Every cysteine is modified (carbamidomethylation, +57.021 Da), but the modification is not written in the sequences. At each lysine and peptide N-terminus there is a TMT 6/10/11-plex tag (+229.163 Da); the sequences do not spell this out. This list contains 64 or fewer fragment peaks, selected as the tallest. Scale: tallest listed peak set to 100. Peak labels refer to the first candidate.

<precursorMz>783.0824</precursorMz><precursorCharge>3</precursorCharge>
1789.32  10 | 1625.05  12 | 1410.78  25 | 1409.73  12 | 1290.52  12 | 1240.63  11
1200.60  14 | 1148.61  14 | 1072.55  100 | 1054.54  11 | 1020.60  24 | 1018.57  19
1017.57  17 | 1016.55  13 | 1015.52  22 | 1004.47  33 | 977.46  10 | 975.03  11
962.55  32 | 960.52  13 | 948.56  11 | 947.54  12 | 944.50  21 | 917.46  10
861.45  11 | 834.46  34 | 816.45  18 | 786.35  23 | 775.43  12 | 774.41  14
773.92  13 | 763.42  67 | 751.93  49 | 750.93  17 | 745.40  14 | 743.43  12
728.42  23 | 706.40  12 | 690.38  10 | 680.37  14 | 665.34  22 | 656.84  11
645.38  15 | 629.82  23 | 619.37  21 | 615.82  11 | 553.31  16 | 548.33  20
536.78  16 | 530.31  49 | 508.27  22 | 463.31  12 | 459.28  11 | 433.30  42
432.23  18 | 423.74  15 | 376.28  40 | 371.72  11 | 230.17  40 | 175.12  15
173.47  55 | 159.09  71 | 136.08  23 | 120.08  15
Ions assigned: y1 = 376.28; y2 = 433.30; y3 = 548.33; y4 = 619.37; y5 = 706.40; y6 = 763.42; y7 = 834.46; y8 = 947.54; y9 = 1018.57; b3 = 459.28; b4 = 530.31; b6 = 728.42; b8 = 944.50; b9 = 1015.52; b10 = 1072.55; y6-H2O = 745.40; y7-H2O = 816.45; b10-H2O = 1054.54; b11-H2O = 1240.63; imm. W = 159.09; whole tag = 230.17
Peptide: TGAAPTTDAGWAALAGSAN[+0.9840]GK
Match probability: 99%
Chemical formula: C96[13C]8H165N25[15N]2O34 | Calculated mass: 2346.2221 Da | Precursor error: +1.4 ppm | Intensity explained: 47% | Neutral mass: 2346.225 Da | Order not shown by the fragments: T1-A3, P5-T6, T7-D8, W11-A12

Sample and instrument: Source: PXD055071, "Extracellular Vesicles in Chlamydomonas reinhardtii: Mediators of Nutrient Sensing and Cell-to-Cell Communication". Sample: Chlamydomonas reinhardtii. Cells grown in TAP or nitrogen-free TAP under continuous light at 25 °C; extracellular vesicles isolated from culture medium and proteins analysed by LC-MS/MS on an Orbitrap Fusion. The sample: material: extracellular vesicles from culture medium. Cleaved with trypsin. Peptides were fragmented with HCD and the spectra were recorded on Orbitrap Fusion.